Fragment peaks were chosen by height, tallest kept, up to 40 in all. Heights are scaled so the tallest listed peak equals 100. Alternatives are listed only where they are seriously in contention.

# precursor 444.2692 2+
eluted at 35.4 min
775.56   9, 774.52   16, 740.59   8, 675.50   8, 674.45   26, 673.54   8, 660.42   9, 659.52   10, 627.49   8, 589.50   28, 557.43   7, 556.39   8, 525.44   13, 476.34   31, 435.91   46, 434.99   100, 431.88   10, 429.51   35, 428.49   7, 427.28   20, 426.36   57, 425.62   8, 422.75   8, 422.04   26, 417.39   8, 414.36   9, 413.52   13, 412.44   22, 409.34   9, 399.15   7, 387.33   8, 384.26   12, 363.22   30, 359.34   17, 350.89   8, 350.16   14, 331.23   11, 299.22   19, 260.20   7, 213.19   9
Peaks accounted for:
mz,ion
299.22,b3
359.34,y6²⁺
363.22,y3
412.44,b4
434.99,precursor-H2O²⁺
476.34,y4
525.44,b5
589.50,y5
774.52,y7
775.56,y7 iso1
Likeliest peptide: IGQILSTR
Certainty: near certain, 99%
Modified residues: none
Cleavages seen: 5 of 7
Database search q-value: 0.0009

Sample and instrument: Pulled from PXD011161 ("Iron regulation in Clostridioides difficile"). The sample derives from Clostridioides difficile 050-P50-2011. Sample details: material: cells (cytoplasmic proteome); genotype: wild type; treatment: high iron; dose: 15 µM iron; time: exponential growth phase; medium: Clostridium difficile minimal medium (CDMM). The sample was digested using trypsin. The fragmentation method was CID, and the measurements were made on LTQ Orbitrap Elite. Low-resolution MS/MS; allow 0.5 m/z on fragment masses.